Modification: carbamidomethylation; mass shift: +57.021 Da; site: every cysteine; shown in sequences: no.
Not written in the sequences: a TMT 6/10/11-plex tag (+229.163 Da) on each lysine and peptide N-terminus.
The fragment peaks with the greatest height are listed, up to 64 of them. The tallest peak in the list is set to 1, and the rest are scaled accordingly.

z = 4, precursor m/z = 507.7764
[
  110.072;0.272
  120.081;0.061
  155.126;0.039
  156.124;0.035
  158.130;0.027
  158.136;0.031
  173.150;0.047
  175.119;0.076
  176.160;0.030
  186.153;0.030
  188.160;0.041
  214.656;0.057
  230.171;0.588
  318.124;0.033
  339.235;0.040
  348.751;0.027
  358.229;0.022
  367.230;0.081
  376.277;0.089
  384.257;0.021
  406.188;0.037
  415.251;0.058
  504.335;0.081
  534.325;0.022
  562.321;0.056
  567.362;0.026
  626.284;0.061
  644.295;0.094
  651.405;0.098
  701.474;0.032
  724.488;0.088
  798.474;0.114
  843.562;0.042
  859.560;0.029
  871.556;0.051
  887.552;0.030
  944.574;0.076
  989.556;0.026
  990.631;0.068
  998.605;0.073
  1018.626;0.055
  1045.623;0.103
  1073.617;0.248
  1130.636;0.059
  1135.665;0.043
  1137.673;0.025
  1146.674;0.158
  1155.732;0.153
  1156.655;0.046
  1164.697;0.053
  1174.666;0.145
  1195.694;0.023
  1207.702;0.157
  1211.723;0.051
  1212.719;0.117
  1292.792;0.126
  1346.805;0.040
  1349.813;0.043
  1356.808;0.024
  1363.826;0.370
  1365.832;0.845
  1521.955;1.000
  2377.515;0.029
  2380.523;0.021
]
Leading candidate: NKWGETPLHTACR 99%
Modifications: only the fixed ones
Theoretical neutral mass: 2027.0777 Da
Residues whose order the peaks leave open: N1-K2, P7-L8, H9-T10, A11-C12
Peaks accounted for: 230.171 (tag ion), 110.072 (imm(H)), 1073.617 (b5), 1146.674 (a6), 1174.666 (b6), 1045.623 (a5), 644.295 (y5), 175.119 (y1), 944.574 (b4), 626.284 (y5-H2O), 1156.655 (b6-H2O), 406.188 (y3), 318.124 (y2-NH3), 701.474 (b2), 887.552 (b3), 859.560 (a3)

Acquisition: The sample was sourced from Homo sapiens. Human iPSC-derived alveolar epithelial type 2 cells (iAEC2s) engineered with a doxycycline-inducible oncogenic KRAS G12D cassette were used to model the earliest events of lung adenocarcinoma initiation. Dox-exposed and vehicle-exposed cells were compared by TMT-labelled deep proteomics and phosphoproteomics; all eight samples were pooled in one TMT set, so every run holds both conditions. Proteolysis was carried out with trypsin. Data were collected on Q Exactive HF-X. Processing: isotope clusters collapsed and converted to charge 1; other peaks left as measured.